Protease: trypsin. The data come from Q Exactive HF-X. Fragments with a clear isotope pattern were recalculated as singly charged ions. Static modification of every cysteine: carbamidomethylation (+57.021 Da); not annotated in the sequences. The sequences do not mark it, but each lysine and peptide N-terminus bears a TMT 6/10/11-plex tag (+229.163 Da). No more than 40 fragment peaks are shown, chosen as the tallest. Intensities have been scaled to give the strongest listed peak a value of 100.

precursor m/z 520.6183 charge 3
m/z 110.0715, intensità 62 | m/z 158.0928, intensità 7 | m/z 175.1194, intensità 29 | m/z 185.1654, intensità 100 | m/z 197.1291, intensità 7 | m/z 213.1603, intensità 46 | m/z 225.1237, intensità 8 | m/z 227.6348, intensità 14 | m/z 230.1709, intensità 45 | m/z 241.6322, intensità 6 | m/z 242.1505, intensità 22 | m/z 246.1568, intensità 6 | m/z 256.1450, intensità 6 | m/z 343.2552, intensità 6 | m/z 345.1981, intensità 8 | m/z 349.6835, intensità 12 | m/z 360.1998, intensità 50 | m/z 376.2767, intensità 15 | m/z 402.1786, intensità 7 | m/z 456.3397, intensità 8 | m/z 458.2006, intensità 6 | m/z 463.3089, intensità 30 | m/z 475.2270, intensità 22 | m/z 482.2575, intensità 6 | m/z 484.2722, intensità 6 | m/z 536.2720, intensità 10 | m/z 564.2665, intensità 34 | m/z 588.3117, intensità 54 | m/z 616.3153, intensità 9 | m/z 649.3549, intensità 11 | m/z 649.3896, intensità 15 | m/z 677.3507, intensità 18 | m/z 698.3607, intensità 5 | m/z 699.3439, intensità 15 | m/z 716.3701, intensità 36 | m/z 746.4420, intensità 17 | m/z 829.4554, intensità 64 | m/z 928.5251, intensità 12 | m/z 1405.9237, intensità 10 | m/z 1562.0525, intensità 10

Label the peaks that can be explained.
{"y1": 376.28, "y2": 463.31, "y3": 649.39, "y4": 746.44, "b3": 564.27, "b4": 677.35, "a3": 536.27, "a4": 649.35, "imm. H": 110.07, "whole tag": 230.17}

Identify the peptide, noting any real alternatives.
1. SSCLHPWSK (99%)